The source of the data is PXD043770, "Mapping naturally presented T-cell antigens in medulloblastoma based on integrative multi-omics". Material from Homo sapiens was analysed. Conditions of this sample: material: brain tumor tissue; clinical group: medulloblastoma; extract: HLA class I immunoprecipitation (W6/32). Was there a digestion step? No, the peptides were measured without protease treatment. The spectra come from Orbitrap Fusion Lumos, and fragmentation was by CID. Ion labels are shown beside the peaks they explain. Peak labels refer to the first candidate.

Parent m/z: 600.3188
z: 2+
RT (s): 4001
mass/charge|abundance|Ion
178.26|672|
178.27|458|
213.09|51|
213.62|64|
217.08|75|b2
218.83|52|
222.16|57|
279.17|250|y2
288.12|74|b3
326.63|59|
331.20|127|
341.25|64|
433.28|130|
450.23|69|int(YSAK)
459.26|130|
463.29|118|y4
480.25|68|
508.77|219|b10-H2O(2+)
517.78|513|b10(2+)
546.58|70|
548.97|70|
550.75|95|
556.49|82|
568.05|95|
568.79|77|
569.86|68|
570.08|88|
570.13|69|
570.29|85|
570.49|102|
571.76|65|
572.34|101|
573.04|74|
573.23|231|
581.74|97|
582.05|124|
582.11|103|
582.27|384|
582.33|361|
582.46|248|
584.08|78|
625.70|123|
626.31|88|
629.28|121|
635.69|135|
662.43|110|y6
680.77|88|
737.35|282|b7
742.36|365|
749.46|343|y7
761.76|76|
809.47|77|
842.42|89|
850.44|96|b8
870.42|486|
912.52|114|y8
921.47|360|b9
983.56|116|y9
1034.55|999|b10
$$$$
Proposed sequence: SEAYSAKIALF, confident
Elemental formula: C56H86N12O17
Calculated monoisotopic mass: 1198.6234 Da
Error: -0.3 ppm
Share of listed intensity explained: 37%
Cleavages seen: 8 of 10
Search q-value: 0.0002
From protein: Dihydropyrimidine dehydrogenase [NADP(+)] (DPYD, Q12882)
Position in protein: 183-193